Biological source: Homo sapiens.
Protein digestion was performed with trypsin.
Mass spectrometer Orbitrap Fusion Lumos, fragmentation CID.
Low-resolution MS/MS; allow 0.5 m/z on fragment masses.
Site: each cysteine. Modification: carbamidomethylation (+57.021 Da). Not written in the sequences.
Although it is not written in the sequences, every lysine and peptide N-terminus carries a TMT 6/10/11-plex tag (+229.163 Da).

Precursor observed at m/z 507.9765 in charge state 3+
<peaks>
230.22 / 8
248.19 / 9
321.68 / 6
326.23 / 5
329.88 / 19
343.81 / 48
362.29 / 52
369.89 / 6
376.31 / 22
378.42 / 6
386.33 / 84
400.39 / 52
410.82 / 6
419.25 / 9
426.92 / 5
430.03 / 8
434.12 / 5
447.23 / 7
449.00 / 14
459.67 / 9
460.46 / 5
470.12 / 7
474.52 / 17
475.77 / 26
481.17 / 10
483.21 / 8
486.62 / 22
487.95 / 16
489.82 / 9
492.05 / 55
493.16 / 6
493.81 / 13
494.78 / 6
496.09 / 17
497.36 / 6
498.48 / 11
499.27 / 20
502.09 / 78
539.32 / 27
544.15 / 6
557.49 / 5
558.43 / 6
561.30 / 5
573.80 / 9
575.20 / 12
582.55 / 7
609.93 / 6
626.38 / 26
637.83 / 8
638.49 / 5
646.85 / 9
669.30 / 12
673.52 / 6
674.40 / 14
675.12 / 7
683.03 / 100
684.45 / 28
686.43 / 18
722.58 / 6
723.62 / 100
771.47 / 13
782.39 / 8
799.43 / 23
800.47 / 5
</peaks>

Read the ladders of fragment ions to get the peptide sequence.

The neutral mass of the precursor (m/z 507.9765, 3+) is 1520.908 Da.

y ladder (C-terminus first), start = water + proton (19.018):
y1 376.31: +357.29 = K(+229.16)
y2 539.32: +163.01 = Y
y3 626.38: +87.06 = S
y4 723.62: +97.24 = P
Interval from the last y ion to the full peptide (MH+): 798.29 = a gap, not read here

b series read N-terminus first; origin at a proton (1.007):
b1 386.33: +385.32 = R with the terminal +229.16
b3 558.43: +172.10 = possibly A + T, or D + G
b4 686.43: +128.00 = Q
b5 799.43: +113.00 = L/I

Sequence with mass gaps: R[172.10 Da]QLPSYK. L is written for L/I.

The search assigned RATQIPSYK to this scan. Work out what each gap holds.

AT weighs 172.085, for the gap of 172.10.
The whole peptide comes to 1520.908 Da, against 1520.908 measured.

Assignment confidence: high, 99%
Fragment ions: 343.81 is b4²⁺ | 362.29 is y4²⁺ | 376.31 is y1 | 386.33 is b1 | 400.39 is b5²⁺ | 419.25 is y5²⁺ | 449.00 is b6²⁺ | 483.21 is y6²⁺ or b7-H2O²⁺ | 492.05 is b7²⁺ | 502.09 is prec-H2O³⁺ | 539.32 is y2 | 558.43 is b3 | 573.80 is b8²⁺ | 626.38 is y3 | 686.43 is b4 | 723.62 is y4 | 799.43 is b5 | 800.47 is b5 13C